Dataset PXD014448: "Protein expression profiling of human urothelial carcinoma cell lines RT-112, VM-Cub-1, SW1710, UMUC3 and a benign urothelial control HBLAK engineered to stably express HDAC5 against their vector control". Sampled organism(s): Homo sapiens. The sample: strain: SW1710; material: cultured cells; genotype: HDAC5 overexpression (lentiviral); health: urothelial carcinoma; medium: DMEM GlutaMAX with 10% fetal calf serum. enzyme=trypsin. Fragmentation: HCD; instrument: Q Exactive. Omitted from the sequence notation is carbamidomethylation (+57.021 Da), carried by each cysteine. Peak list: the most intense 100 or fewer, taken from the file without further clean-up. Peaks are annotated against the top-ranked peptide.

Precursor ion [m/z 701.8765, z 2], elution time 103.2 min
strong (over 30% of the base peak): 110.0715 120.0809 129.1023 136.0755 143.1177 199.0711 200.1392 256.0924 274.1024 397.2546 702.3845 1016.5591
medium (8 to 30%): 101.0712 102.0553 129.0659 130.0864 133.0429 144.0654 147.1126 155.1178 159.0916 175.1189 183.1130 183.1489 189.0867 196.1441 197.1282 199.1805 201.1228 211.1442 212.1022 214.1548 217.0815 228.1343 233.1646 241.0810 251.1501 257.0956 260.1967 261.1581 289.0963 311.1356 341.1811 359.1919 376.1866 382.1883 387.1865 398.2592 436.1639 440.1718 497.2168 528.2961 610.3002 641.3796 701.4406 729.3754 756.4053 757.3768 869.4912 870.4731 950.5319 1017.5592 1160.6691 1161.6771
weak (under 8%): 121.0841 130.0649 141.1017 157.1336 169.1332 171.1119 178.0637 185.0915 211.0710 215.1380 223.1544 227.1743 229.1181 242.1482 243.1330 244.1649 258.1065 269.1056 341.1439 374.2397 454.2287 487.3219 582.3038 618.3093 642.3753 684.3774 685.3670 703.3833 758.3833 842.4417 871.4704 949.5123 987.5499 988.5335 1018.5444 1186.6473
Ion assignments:
147.1126: y(1)
260.1967: y(2)
397.2546: y(3)
528.2961: y(4)
641.3796: y(5)
756.4053: y(6)
869.4912: y(7)
1016.5591: y(8)
217.0815: b(2)
274.1024: b(3)
387.1865: b(4)
129.1023: y(1)-H2O
130.0864: y(1)-NH3
199.0711: b(2)-H2O
256.0924: b(3)-H2O
189.0867: a(2)
359.1919: a(4)
376.1866: FLD internal
382.1883: LMH internal
497.2168: DLMH internal
110.0715: immonium H
120.0809: immonium F
121.0841: immonium F+i
257.0956: b(3)-H2O+i
398.2592: y(3)+i
1017.5592: y(8)+i
Best candidate: DTGIFLDLMHLK
Probability: 99%
Modifications: none; Calculated monoisotopic mass: 1401.7326 Da; Mass error: +4.1 ppm; Matched intensity: 45%; Cleavages seen: 10 of 11; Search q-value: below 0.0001; Species: Homo sapiens; Measured neutral mass: 1401.738 Da